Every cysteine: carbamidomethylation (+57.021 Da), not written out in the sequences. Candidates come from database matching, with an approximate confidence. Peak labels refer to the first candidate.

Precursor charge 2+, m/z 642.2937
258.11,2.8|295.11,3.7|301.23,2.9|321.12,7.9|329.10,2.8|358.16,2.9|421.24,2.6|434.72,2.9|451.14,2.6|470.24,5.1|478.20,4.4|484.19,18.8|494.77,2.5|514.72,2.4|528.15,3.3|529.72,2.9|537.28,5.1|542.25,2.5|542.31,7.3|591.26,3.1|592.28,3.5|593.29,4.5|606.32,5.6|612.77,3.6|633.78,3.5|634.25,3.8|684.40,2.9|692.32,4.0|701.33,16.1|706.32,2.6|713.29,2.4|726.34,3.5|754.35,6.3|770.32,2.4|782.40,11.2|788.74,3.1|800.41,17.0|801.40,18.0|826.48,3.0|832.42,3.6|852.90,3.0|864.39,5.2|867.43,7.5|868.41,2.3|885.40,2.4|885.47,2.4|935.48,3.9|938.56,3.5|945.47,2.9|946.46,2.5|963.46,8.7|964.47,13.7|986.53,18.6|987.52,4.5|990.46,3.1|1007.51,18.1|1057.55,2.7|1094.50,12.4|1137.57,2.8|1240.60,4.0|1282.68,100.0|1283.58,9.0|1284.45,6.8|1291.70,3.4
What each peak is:
321.12 y3
484.19 y4
358.16 b3
701.33 b5
800.41 b6
963.46 b7
1094.50 b8
782.40 b6-H2O
945.47 b7-H2O
946.46 b7-NH3
633.78 precursor-NH3++
1283.58 precursor
542.31 internal VK(+86.04)EV
ID: EEVK(+86.04)EVYMGN (probable, 90%)
Molecular formula: C55H86N12O21S
Theoretical neutral mass: 1282.5751 Da
Mass error: -1.8 ppm
From protein: Acetyl-CoA acetyltransferase, mitochondrial (Acat1, Q8QZT1)
Peptide ends: one end was not made by the enzyme
Order not shown by the fragments: E1-V3, K4-E5, G9-N10

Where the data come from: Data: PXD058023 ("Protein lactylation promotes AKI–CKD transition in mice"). The sample was obtained from Mus musculus. Conditions of this sample: material: kidney. The proteins had been digested by trypsin. The measurements were made on timsTOF Pro. Peaks come from MaxQuant's processed lists, in which most multiply charged fragments are given as 1+.